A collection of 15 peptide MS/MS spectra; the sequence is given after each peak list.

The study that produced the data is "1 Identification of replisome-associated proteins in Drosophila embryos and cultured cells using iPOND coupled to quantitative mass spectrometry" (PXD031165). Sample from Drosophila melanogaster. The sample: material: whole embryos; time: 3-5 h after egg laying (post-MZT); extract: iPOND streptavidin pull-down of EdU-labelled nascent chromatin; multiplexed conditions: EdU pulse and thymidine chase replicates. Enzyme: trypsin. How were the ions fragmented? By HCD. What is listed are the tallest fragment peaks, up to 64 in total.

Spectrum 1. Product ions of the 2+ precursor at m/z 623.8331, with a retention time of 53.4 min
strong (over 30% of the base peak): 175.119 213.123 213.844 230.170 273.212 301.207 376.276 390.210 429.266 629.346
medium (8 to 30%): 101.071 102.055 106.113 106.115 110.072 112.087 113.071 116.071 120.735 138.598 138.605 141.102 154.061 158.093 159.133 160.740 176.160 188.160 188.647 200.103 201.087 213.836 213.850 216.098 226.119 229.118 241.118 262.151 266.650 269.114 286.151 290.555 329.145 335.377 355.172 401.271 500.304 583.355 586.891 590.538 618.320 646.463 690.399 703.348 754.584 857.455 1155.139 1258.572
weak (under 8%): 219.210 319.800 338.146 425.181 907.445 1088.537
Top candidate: (tmt)-AQAELDSQR (confident, 99%)
Calculated monoisotopic mass: 1245.6516 Da
Peak identities:
175.119 → y(1)
390.210 → y(3)
618.320 → y(5)
301.207 → b(1)
429.266 → b(2)
500.304 → b(3)
629.346 → b(4)
857.455 → b(6)
158.093 → y(1)-NH3
286.151 → y(2)-NH3
273.212 → a(1)
401.271 → a(2)
329.145 → int(QAE)
101.071 → immonium Q
102.055 → immonium E
112.087 → immonium R-NH3
230.170 → cleaved tag

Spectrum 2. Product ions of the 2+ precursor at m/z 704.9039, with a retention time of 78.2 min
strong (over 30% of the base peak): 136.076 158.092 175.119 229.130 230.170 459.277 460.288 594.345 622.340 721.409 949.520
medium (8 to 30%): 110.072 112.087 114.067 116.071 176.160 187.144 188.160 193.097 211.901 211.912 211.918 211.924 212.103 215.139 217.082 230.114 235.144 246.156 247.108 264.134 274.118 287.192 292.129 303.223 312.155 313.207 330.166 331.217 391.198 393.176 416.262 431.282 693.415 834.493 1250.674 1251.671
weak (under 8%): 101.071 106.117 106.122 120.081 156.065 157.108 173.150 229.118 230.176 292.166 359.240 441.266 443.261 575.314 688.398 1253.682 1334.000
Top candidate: (tmt)-TQYVLDTLAR (confident, 99%)
Calculated monoisotopic mass: 1407.7925 Da
Peak identities:
175.119 → y(1)
246.156 → y(2)
359.240 → y(3)
460.288 → y(4)
575.314 → y(5)
688.398 → y(6)
331.217 → b(1)
459.277 → b(2)
622.340 → b(3)
721.409 → b(4)
834.493 → b(5)
949.520 → b(6)
157.108 → y(1)-H2O
158.092 → y(1)-NH3
229.130 → y(2)-NH3
443.261 → y(4)-NH3
441.266 → b(2)-H2O
303.223 → a(1)
431.282 → a(2)
594.345 → a(3)
693.415 → a(4)
187.144 → int(TL-CO)
215.139 → int(TL)
217.082 → int(DT)
229.118 → int(LD)
264.134 → int(QY-CO)
292.129 → int(QY)
312.155 → int(LDT-H2O)
330.166 → int(LDT)
391.198 → int(QYV)
101.071 → immonium Q
112.087 → immonium R-NH3
136.076 → immonium Y
230.170 → cleaved tag

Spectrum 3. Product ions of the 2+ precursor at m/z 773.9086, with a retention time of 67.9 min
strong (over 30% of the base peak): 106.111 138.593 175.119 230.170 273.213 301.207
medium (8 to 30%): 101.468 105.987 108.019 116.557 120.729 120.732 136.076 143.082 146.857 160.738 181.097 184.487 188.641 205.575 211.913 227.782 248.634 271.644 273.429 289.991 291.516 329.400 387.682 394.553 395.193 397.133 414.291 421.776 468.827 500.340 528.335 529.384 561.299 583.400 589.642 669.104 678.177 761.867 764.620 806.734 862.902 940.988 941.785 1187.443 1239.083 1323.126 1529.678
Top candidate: (tmt)-ALNPM(ox)VDISADR (probable, 90%)
Calculated monoisotopic mass: 1545.8024 Da
Peak identities:
175.119 → y(1)
561.299 → y(5)
301.207 → b(1)
414.291 → b(2)
528.335 → b(3)
273.213 → a(1)
500.340 → a(3)
230.170 → cleaved tag

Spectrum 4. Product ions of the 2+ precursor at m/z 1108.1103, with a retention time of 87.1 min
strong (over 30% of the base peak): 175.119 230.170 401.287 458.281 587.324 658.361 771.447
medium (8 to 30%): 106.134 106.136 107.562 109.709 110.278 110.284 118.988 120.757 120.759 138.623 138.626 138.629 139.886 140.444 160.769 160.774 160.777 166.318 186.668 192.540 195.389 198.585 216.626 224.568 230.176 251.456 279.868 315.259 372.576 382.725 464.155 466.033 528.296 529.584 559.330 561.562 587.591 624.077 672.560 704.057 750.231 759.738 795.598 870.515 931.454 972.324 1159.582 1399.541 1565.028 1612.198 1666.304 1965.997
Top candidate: (tmt)-LDEALVVGTSGQNVSDLLR (probable, 90%)
Calculated monoisotopic mass: 2214.2059 Da
Peak identities:
175.119 → y(1)
401.287 → y(3)
458.281 → b(2)
587.324 → b(3)
658.361 → b(4)
771.447 → b(5)
870.515 → b(6)
315.259 → a(1)
559.330 → a(3)
230.170 → cleaved tag

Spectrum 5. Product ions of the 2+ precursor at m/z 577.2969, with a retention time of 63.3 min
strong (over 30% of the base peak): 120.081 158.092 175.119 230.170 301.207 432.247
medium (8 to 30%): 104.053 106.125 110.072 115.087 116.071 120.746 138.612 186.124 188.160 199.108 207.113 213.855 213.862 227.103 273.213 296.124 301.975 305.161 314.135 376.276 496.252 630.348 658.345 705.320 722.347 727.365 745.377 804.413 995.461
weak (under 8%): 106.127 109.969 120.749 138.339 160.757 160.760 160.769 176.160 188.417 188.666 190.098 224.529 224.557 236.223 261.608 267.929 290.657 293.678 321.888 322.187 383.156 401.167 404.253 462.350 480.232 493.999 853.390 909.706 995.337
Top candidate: (tmt)-AMPESSFR (confident, 99%)
Calculated monoisotopic mass: 1152.5800 Da
Peak identities:
175.119 → y(1)
322.187 → y(2)
496.252 → y(4)
722.347 → y(6)
853.390 → y(7)
301.207 → b(1)
432.247 → b(2)
658.345 → b(4)
745.377 → b(5)
158.092 → y(1)-NH3
305.161 → y(2)-NH3
705.320 → y(6)-NH3
727.365 → b(5)-H2O
273.213 → a(1)
404.253 → a(2)
630.348 → a(4)
199.108 → int(PE-CO)
227.103 → int(PE)
296.124 → int(PES-H2O)
314.135 → int(PES)
401.167 → int(PESS)
104.053 → immonium M
120.081 → immonium F
230.170 → cleaved tag

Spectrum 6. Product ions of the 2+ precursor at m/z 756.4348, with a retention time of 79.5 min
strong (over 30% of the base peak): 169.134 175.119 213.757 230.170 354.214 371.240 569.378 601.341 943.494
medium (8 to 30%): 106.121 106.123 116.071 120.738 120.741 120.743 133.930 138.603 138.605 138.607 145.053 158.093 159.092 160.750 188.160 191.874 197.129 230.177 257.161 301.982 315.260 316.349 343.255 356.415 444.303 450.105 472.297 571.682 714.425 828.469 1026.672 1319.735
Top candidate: (tmt)-LEELNDVVPVR (confident, 99%)
Calculated monoisotopic mass: 1510.8558 Da
Peak identities:
175.119 → y(1)
371.240 → y(3)
569.378 → y(5)
343.255 → b(1)
472.297 → b(2)
601.341 → b(3)
714.425 → b(4)
828.469 → b(5)
943.494 → b(6)
158.093 → y(1)-NH3
257.161 → y(2)-NH3
354.214 → y(3)-NH3
1319.735 → b(10)-H2O
315.260 → a(1)
444.303 → a(2)
169.134 → int(VP-CO)
197.129 → int(VP)
230.170 → cleaved tag

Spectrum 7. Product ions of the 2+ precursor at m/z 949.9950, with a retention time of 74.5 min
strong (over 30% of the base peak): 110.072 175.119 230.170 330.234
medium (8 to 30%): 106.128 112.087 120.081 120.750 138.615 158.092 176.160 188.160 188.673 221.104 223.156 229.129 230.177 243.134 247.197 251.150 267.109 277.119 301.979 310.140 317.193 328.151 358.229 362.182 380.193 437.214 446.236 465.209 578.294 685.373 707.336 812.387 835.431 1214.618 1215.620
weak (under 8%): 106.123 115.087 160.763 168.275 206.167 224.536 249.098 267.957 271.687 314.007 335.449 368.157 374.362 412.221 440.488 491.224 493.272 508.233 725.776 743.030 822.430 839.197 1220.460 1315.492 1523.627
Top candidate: (tmt)-QPTEHLEIFEEAAR (confident, 99%)
Calculated monoisotopic mass: 1897.9737 Da
Peak identities:
175.119 → y(1)
317.193 → y(3)
446.236 → y(4)
835.431 → y(7)
1214.618 → y(10)
358.229 → b(1)
685.373 → b(4)
822.430 → b(5)
158.092 → y(1)-NH3
229.129 → y(2)-NH3
330.234 → a(1)
310.140 → int(PTE-H2O)
328.151 → int(PTE)
362.182 → int(EHL-H2O)
368.157 → int(TEH)
380.193 → int(EHL)
465.209 → int(PTEH)
578.294 → int(PTEHL)
707.336 → int(PTEHLE)
110.072 → immonium H
112.087 → immonium R-NH3
120.081 → immonium F
230.170 → cleaved tag
1215.620 → y(10) 13C

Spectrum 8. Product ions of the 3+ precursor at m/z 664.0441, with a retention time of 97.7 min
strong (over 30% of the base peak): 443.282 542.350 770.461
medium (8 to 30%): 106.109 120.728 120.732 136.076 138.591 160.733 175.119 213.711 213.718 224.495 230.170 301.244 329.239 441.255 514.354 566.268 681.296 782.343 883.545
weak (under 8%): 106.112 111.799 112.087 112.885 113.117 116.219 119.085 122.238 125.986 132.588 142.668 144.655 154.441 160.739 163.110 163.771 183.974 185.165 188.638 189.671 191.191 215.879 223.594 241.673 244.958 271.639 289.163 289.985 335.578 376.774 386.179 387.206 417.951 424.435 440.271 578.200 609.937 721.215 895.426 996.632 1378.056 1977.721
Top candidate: (tmt)-VNVLDLIVLTDYNNR (confident, 99%)
Calculated monoisotopic mass: 1989.1098 Da
Peak identities:
175.119 → y(1)
289.163 → y(2)
566.268 → y(4)
681.296 → y(5)
782.343 → y(6)
895.426 → y(7)
329.239 → b(1)
443.282 → b(2)
542.350 → b(3)
770.461 → b(5)
883.545 → b(6)
996.632 → b(7)
386.179 → y(3)-NH3
301.244 → a(1)
514.354 → a(3)
112.087 → immonium R-NH3
136.076 → immonium Y
230.170 → cleaved tag

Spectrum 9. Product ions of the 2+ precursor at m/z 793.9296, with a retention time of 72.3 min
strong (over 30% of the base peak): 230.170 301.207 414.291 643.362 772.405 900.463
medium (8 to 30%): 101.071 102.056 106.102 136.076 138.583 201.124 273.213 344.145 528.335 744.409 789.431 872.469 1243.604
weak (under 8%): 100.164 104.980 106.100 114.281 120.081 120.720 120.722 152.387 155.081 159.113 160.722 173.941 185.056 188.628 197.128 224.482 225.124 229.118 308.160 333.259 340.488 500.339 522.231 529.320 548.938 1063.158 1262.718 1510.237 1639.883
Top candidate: (tmt)-ALNDEQIDDIVI (confident, 99%)
Calculated monoisotopic mass: 1585.8402 Da
Peak identities:
301.207 → b(1)
414.291 → b(2)
528.335 → b(3)
643.362 → b(4)
772.405 → b(5)
900.463 → b(6)
1243.604 → b(9)
273.213 → a(1)
500.339 → a(3)
744.409 → a(5)
872.469 → a(6)
201.124 → int(ID-CO)
229.118 → int(ID)
344.145 → int(IDD)
101.071 → immonium Q
102.056 → immonium E
230.170 → cleaved tag

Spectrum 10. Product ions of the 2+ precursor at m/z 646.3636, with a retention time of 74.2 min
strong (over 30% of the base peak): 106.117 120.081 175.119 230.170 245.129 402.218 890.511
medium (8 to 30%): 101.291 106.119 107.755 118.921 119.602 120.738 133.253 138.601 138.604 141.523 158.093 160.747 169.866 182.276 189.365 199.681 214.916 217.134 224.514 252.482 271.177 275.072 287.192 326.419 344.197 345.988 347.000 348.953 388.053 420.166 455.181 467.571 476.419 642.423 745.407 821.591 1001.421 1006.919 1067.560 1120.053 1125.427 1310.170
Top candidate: (tmt)-GDPFVTSALR (probable, 90%)
Calculated monoisotopic mass: 1290.7135 Da
Peak identities:
175.119 → y(1)
890.511 → y(8)
287.192 → b(1)
402.218 → b(2)
745.407 → b(5)
158.093 → y(1)-NH3
271.177 → y(2)-NH3
344.197 → int(PFV)
120.081 → immonium F
230.170 → cleaved tag

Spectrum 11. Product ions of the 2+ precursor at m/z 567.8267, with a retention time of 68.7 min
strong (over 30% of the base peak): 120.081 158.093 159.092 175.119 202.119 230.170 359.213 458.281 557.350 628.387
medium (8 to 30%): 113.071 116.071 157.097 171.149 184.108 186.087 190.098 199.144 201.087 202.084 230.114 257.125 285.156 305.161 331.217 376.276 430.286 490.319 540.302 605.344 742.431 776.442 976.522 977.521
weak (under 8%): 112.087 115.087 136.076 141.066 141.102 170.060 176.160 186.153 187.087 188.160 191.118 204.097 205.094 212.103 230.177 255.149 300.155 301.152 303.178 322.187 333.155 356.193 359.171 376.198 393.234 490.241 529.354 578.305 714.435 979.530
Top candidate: (tmt)-EVVANAFR (confident, 99%)
Calculated monoisotopic mass: 1133.6396 Da
Peak identities:
175.119 → y(1)
322.187 → y(2)
578.305 → y(5)
776.442 → y(7)
359.213 → b(1)
458.281 → b(2)
557.350 → b(3)
628.387 → b(4)
742.431 → b(5)
158.093 → y(1)-NH3
305.161 → y(2)-NH3
376.198 → y(3)-NH3
490.241 → y(4)-NH3
331.217 → a(1)
430.286 → a(2)
529.354 → a(3)
714.435 → a(5)
171.149 → int(VV-CO)
186.087 → int(AN)
199.144 → int(VV)
257.125 → int(ANA)
285.156 → int(VAN)
333.155 → int(NAF)
356.193 → int(VANA)
112.087 → immonium R-NH3
120.081 → immonium F
230.170 → cleaved tag

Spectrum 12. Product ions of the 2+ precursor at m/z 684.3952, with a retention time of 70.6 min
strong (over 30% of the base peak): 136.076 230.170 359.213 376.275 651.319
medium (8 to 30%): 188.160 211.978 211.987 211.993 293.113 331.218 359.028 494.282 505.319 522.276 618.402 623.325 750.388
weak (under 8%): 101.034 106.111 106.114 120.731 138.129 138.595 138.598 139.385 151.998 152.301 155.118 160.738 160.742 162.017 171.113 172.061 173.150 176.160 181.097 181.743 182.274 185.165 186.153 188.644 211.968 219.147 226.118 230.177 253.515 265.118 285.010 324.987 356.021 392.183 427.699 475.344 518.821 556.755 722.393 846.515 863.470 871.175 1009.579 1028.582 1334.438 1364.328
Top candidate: (tmt)-EYEVLEK(tmt) (confident, 99%)
Calculated monoisotopic mass: 1366.7750 Da
Peak identities:
376.275 → y(1)
505.319 → y(2)
618.402 → y(3)
846.515 → y(5)
1009.579 → y(6)
359.213 → b(1)
522.276 → b(2)
651.319 → b(3)
750.388 → b(4)
863.470 → b(5)
331.218 → a(1)
494.282 → a(2)
623.325 → a(3)
722.393 → a(4)
265.118 → int(YE-CO)
293.113 → int(YE)
392.183 → int(YEV)
136.076 → immonium Y
230.170 → cleaved tag

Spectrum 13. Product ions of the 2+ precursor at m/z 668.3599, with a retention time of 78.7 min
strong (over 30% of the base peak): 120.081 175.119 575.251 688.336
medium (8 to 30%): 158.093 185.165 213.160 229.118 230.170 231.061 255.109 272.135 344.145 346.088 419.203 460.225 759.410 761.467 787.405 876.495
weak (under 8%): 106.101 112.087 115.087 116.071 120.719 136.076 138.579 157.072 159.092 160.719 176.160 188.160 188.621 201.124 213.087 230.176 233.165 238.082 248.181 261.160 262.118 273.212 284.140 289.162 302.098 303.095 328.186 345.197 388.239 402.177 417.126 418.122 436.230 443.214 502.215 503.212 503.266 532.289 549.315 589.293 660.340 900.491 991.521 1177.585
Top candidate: (tmt)-DDDLVIFNR (confident, 99%)
Calculated monoisotopic mass: 1334.7033 Da
Peak identities:
175.119 → y(1)
289.162 → y(2)
436.230 → y(3)
549.315 → y(4)
761.467 → y(6)
876.495 → y(7)
991.521 → y(8)
345.197 → b(1)
460.225 → b(2)
575.251 → b(3)
688.336 → b(4)
787.405 → b(5)
900.491 → b(6)
158.093 → y(1)-NH3
272.135 → y(2)-NH3
419.203 → y(3)-NH3
532.289 → y(4)-NH3
660.340 → a(4)
759.410 → a(5)
185.165 → int(LV-CO)
201.124 → int(DL-CO)
213.160 → int(LV)
229.118 → int(DL)
231.061 → int(DD)
233.165 → int(IF-CO)
261.160 → int(IF)
262.118 → int(FN)
328.186 → int(DLV)
344.145 → int(DDL)
443.214 → int(DDLV)
112.087 → immonium R-NH3
120.081 → immonium F
230.170 → cleaved tag

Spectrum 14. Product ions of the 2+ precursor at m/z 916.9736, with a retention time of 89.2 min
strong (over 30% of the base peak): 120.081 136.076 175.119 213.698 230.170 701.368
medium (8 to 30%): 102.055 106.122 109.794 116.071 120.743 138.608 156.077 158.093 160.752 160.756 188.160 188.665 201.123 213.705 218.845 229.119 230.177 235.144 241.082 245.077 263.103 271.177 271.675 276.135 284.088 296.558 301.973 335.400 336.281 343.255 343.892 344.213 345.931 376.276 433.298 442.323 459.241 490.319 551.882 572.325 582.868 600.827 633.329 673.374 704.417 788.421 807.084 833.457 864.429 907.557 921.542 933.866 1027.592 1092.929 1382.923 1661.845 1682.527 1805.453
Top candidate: (tmt)-NDLEYVFGAYGSLR (probable, 90%)
Calculated monoisotopic mass: 1831.9308 Da
Peak identities:
175.119 → y(1)
344.213 → b(1)
459.241 → b(2)
572.325 → b(3)
701.368 → b(4)
864.429 → b(5)
158.093 → y(1)-NH3
271.177 → y(2)-NH3
673.374 → a(4)
276.135 → int(FGA)
102.055 → immonium E
120.081 → immonium F
136.076 → immonium Y
230.170 → cleaved tag

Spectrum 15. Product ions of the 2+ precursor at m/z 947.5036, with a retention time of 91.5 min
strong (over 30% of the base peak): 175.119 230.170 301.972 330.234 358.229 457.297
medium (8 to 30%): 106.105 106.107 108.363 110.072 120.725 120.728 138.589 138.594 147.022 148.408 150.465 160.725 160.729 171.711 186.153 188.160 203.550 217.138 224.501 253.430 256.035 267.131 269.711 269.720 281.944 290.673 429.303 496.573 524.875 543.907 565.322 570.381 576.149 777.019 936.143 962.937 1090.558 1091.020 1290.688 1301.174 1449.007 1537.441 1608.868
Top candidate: (tmt)-QVLM(ox)SASEAAEMILR (probable, 85%); alternatively none of these (unlikely, 15%)
Calculated monoisotopic mass: 1892.9903 Da
Peak identities:
175.119 → y(1)
1090.558 → y(10)
358.229 → b(1)
457.297 → b(2)
570.381 → b(3)
330.234 → a(1)
429.303 → a(2)
230.170 → cleaved tag